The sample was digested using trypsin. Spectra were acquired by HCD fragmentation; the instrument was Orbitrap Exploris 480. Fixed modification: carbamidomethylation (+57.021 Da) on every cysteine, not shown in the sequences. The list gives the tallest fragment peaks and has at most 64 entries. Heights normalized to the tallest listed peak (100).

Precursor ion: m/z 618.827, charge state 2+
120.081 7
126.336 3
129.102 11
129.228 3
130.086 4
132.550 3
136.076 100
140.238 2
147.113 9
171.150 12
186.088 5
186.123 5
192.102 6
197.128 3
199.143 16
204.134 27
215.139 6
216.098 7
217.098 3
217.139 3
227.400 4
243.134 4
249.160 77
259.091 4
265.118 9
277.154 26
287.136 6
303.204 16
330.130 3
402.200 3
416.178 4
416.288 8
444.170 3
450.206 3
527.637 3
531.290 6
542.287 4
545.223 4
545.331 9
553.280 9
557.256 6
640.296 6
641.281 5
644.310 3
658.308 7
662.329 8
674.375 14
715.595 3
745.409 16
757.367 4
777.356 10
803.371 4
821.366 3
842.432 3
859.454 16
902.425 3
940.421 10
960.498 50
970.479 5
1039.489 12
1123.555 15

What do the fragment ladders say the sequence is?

Precursor record: m/z 618.827 | charge 2+ | neutral mass 1235.639 Da.

Series: y; read from: C-terminus; start: water plus a proton (19.018):
y1 147.113: +128.095 = K
y2 204.134: +57.021 = G
y3 303.204: +99.070 = V
y4 416.288: +113.084 = L/I
y5 545.331: +129.043 = E
y6 674.375: +129.044 = E
y7 745.409: +71.034 = A
y8 859.454: +114.045 = N
y9 960.498: +101.044 = T
y10 1123.555: +163.057 = Y
End of the y ladder to MH+: 113.09 = L/I

b fragments, read from the N-terminus, starting with one proton (1.007):
b2 277.154: +276.147 = a mass that would fit L/I + Y
b ion 821.366: +544.212 = an unresolved gap

The matching peptide is IYTNAEELVGK; 1235.640 Da is its calculated mass. The mass differences alone cannot distinguish L from I.

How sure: secure, 99%
Matched peaks:
147.113	y1
204.134	y2
303.204	y3
416.288	y4
545.331	y5
674.375	y6
745.409	y7
859.454	y8
960.498	y9
1123.555	y10
277.154	b2
821.366	b7
129.102	y1-18
130.086	y1-17
186.123	y2-18
842.432	y8-17
553.280	y10-18(2+)
249.160	a2
186.088	internal NA
215.139	internal EL-28
216.098	internal TN
243.134	internal EL
259.091	internal EE
265.118	internal YT
287.136	internal TNA
330.130	internal AEE
416.178	internal TNAE
444.170	internal NAEE
136.076	immonium Y